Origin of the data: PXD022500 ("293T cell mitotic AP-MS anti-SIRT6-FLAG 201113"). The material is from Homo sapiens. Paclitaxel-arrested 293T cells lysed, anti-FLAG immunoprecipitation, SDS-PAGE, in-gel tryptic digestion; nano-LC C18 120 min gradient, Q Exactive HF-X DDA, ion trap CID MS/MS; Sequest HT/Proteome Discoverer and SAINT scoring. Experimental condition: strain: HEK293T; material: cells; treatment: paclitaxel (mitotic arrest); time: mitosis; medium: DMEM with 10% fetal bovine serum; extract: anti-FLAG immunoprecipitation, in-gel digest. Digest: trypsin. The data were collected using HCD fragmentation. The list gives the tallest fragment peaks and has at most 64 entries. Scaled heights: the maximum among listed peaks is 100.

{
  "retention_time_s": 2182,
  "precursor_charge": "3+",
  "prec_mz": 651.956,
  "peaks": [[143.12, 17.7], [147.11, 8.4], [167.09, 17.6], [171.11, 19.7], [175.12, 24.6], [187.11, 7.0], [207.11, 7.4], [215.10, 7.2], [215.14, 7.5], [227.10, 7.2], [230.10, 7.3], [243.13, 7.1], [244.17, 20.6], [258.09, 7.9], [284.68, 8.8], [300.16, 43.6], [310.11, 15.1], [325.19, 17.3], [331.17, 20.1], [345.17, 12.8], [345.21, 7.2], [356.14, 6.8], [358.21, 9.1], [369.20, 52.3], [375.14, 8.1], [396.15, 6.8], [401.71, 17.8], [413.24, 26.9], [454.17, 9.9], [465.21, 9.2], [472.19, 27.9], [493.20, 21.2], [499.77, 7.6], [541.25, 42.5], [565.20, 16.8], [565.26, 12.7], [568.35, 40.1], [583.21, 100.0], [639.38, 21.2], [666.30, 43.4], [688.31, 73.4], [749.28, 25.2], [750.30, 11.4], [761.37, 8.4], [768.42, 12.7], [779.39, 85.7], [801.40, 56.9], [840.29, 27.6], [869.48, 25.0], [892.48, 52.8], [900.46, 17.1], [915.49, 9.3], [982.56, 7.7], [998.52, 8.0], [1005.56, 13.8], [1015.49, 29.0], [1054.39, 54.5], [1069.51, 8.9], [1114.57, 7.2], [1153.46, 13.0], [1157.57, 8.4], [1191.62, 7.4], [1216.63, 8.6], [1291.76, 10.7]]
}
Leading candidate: H(cam)DGSEPC(cam)VDVLFGDGHR (speculative) / (cam)-HDGSEPC(cam)VDVLFGDGHR (speculative) / HD(cam)GSEPC(cam)VDVLFGDGHR (speculative)
The site of the modification is ambiguous.
Neutral mass: 1952.846 Da
What each peak is for the leading candidate: 175.12 = y1, 369.20 = y3, 541.25 = y5, 688.31 = y6, 801.40 = y7, 900.46 = y8, 1015.49 = y9, 310.11 = b2, 454.17 = b4, 583.21 = b5, 840.29 = b7, 1054.39 = b9, 1153.46 = b10, 565.20 = b5-18, 167.09 = a1, 187.11 = int(VD-28), 215.10 = int(VD), 227.10 = int(EP), 230.10 = int(PC(cam)-28), 258.09 = int(PC(cam)), 472.19 = int(PC(cam)VD)